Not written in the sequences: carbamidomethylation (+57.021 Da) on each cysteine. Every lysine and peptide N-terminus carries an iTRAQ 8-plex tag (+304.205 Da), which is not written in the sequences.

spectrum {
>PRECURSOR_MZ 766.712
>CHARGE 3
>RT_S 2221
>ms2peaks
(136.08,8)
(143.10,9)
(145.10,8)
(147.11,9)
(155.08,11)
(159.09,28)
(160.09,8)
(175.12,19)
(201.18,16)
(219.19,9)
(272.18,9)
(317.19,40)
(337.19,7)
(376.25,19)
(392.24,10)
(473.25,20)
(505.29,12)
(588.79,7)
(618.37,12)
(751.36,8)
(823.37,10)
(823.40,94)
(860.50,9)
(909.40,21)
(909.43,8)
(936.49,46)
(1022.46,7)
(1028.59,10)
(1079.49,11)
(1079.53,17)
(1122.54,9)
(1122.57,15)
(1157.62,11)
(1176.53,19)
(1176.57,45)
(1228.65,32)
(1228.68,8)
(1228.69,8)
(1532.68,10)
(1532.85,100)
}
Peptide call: SATSGDIWPGLSAYDNSPR - 90%
Molecular formula: C93[13C]7H152N27[15N]O34; Share of listed intensity explained: 46%; Bonds covered: 8 of 18; Protein: Bcl-2-associated transcription factor 1 (Bclaf1, Q8K019); Observed mass: 2297.114 Da; Stretches of unproven order: A2-D6, G10-L11, S12-D15, N16-P18
Identified fragments:
175.12,y1
473.25,y4
909.40,y8
1079.53,y10
1176.57,y11
588.79,y11++
392.24,b1
823.40,b6
936.49,b7
1122.57,b8
909.43,y17-H2O++
155.08,internal-PG
136.08,imm. Y
159.09,imm. W

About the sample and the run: The material is from Mus musculus. An isogenic pair of normal and Ras-transformed NIH-3T3 mouse fibroblasts was used to test how three chemically different Hsp90 inhibitors (geldanamycin, PU-H71, pochoxime A) change the proteome, and whether transformed cells are more sensitive. Cells were treated at IC25 doses or with DMSO for 24 h, and the eight conditions were multiplexed with iTRAQ 8-plex in three biological experiments, each fractionated before LC-MS/MS. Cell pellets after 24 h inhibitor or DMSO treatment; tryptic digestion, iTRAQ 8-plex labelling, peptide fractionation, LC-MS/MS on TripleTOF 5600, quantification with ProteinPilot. Sample conditions: material: cultured fibroblast cells; time: 24 h treatment; medium: DMEM with 10% fetal bovine serum; mixed in run: normal NIH-3T3 and Ras-transformed NIH-3T3 cells treated with vehicle (DMSO), geldanamycin, PU-H71 or pochoxime A. Digestion protease: trypsin. Recorded on TripleTOF 5600.